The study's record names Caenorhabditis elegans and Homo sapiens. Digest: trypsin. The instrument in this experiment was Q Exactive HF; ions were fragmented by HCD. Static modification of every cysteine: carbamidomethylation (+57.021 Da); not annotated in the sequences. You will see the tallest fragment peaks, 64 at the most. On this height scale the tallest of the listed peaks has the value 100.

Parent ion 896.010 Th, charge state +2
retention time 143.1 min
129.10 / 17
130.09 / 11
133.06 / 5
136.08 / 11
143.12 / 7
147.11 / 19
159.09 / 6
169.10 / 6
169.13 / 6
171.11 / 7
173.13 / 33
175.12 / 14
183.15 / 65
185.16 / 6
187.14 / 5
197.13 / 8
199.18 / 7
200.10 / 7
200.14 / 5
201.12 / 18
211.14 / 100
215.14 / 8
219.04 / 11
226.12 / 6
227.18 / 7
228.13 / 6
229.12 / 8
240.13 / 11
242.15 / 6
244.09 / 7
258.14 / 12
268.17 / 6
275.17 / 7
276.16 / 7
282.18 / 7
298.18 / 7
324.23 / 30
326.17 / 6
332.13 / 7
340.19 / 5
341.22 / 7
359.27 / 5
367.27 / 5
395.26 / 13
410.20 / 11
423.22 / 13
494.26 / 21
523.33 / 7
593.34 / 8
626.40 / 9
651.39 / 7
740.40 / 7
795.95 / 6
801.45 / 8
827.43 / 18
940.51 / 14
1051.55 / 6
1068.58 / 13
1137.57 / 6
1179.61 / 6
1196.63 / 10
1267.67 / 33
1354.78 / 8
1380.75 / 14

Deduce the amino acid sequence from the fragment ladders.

Taking the precursor at m/z 896.010 with its charge of 2+, we get a neutral mass of 1790.005 Da.

Series: y; read from: C-terminus; start: water plus a proton (19.018):
y1 147.11: +128.09 = K
y2 276.16: +129.05 = E
y3 423.22: +147.06 = F
y4 494.26: +71.04 = A
y5 593.34: +99.08 = V
y6 740.40: +147.06 = F
y7 827.43: +87.03 = S
y8 940.51: +113.08 = L/I
y9 1068.58: +128.07 = Q
y10 1196.63: +128.05 = Q
y11 1267.67: +71.04 = A
y12 1380.75: +113.08 = L/I
From the final y ion to the full peptide (MH+): 410.26 = residues not identified by this step

b-ion series, N-terminus onward, starting at 1.007 (a proton):
b2 201.12: +200.11 = a gap that fits L/I + S, or T + V (order open)
b3 298.18: +97.06 = P

b 298.18 plus y 1380.75 differs from the neutral mass plus two protons by 113.09 = L/I

These singly charged ions give only part of the sequence: [gap 200.11]PLLAQQLSFVAFEK. L is written for L/I.

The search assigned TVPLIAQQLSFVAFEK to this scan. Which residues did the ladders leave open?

200.11 = TV (calculated 200.116)
Its calculated mass is 1789.998 Da, and the precursor gives 1790.005.

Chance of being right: 0.99
Fragment matches: y11 = 1267.67; a2 = 173.13; internal PLI = 324.23; y4 = 494.26; y1 = 147.11; b2 = 201.12; y7 = 827.43; y1-H2O = 129.10; y8 = 940.51; y12 = 1380.75; y3 = 423.22; y9 = 1068.58; internal PLIA = 395.26; y2-H2O = 258.14; y1-NH3 = 130.09; y10 = 1196.63; y5 = 593.34; y2 = 276.16; b3 = 298.18; y6 = 740.40; internal PLIAQ = 523.33; internal PLIAQQ = 651.39; y9-NH3 = 1051.55; y10-NH3 = 1179.61; y14++ = 795.95